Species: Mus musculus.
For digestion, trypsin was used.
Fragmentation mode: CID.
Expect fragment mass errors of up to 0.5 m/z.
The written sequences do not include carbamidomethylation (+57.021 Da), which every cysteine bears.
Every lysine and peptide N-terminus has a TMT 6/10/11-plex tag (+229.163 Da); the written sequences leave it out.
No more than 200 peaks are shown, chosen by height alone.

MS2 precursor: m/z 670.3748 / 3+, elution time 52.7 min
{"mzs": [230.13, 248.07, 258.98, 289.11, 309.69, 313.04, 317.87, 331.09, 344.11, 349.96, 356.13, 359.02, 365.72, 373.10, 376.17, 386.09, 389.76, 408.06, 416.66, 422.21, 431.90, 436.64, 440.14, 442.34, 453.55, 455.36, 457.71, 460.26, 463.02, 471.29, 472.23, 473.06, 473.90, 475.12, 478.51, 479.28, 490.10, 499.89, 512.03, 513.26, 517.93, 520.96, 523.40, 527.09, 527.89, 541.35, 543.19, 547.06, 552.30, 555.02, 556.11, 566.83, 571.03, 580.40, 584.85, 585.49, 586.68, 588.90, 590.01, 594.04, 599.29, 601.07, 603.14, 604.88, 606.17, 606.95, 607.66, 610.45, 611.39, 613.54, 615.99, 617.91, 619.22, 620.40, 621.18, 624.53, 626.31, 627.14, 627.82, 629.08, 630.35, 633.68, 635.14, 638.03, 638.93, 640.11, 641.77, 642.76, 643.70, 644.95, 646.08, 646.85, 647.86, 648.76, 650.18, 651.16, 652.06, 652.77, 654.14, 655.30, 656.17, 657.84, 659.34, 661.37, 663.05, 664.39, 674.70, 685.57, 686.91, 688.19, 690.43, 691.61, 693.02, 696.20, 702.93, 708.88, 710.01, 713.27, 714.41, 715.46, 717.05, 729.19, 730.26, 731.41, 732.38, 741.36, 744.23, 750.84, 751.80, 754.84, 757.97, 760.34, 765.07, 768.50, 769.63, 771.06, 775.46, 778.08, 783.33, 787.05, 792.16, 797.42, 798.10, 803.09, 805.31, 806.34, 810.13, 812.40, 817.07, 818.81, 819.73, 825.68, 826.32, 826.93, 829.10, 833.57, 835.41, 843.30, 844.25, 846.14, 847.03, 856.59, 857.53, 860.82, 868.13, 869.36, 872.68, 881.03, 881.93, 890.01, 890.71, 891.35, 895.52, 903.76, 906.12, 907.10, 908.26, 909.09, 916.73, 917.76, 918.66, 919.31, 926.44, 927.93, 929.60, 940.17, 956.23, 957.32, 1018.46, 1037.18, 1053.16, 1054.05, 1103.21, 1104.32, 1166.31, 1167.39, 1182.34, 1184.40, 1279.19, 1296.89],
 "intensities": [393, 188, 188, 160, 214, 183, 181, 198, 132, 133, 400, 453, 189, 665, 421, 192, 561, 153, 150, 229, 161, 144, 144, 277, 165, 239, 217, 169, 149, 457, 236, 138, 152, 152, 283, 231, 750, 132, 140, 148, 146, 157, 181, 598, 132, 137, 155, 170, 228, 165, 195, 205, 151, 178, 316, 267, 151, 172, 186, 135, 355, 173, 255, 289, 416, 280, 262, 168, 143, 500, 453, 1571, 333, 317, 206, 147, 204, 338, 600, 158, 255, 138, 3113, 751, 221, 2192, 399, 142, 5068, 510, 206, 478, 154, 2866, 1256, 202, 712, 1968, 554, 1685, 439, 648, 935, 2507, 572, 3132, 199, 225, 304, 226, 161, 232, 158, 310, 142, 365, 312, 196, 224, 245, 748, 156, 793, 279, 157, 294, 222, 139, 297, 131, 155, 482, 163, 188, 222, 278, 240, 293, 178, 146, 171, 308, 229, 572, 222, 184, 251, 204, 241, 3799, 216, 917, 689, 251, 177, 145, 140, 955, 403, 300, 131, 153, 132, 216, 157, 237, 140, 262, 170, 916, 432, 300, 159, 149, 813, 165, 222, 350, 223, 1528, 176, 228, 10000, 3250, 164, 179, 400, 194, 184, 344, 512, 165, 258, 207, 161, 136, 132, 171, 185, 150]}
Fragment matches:
- y_3 +PTR, 373.10
- y_4 +K, 730.26
- y_5 +L, 843.30
- y_11²⁺, 825.68
- b_1 +E, 359.02
- b_2 +M, 490.10
- b_3 +Q, 617.91
- b_4 +C, 778.08
- b_5 +Q, 906.12
- b_6 +F, 1053.16
- b_8²⁺ +IL, 640.11
- b_9²⁺ +K, 818.81
- b_11²⁺ +PT, 917.76
- precursor-H2O³⁺, 664.39
- y_4 iso1, 731.41
- y_5 iso1, 844.25
- b_5 iso1, 907.10
- b_6 iso1, 1054.05
Rank 1: EMQCQFILKPTR (0.99)
Monoisotopic mass: 2008.1004 Da | Intensity explained: 20% | Bonds covered: 10 of 11 | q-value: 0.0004 | Source protein: Rho GTPase-activating protein 20 (Arhgap20, Q6IFT4) | Order taken from the database: P10-T11